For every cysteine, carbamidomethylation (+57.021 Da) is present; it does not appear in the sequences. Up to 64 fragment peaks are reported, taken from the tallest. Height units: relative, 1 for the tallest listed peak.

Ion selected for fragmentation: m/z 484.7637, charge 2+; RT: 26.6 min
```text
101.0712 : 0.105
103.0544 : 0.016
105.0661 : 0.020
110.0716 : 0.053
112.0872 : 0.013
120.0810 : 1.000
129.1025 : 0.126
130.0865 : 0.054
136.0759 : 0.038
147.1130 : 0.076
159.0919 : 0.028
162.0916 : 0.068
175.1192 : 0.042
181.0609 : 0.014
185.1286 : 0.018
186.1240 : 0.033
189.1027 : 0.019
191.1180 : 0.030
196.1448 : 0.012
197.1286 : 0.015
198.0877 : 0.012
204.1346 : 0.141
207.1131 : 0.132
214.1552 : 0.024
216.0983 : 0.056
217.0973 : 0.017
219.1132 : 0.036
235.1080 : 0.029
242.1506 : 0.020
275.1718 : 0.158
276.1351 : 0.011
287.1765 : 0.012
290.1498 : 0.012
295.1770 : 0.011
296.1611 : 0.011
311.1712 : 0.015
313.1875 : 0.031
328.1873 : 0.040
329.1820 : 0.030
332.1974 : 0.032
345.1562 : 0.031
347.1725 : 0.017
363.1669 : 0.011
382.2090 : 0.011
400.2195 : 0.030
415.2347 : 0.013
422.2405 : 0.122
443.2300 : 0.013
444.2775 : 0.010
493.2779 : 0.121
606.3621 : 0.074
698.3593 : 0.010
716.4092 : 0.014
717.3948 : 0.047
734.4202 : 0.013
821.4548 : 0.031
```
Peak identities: imm. Q at 101.0712; imm. F at 120.0810; y1-H2O at 129.1025; y1-NH3 at 130.0865; y1 at 147.1130; internal LA at 185.1286; y2-H2O at 186.1240; internal AF-CO at 191.1180; internal SQ-H2O at 198.0877; y2 at 204.1346; a2 at 207.1131; internal QL-CO at 214.1552; internal SQ at 216.0983; b2-H2O at 217.0973; internal AF at 219.1132; b2 at 235.1080; internal QL at 242.1506; y3 at 275.1718; internal FAG at 276.1351; internal AFA at 290.1498; internal SQL-H2O at 311.1712; internal QLA at 313.1875; internal SQL at 329.1820; internal LAF at 332.1974; b3-H2O at 345.1562; internal AFAG at 347.1725; b3 at 363.1669; internal SQLA at 400.2195; y4 at 422.2405; y5 at 493.2779; y6 at 606.3621; y7-NH3 at 717.3948; y7 at 734.4202; y8 at 821.4548
Top candidate: FSQLAFAGK
Probability correct: 99%
Molecular formula: C46H69N11O12; Theoretical neutral mass: 967.5127 Da; Explained intensity: 85%; Measured neutral mass: 967.513 Da

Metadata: The biological source of the sample is Homo sapiens. The sample: clinical group: histologically normal; time: adult; material: B cells; extract: basic reversed-phase peptide fractionation; method: basic reversed-phase fractionation, LTQ Orbitrap Velos; fraction: 06. Fragment ions were generated by HCD.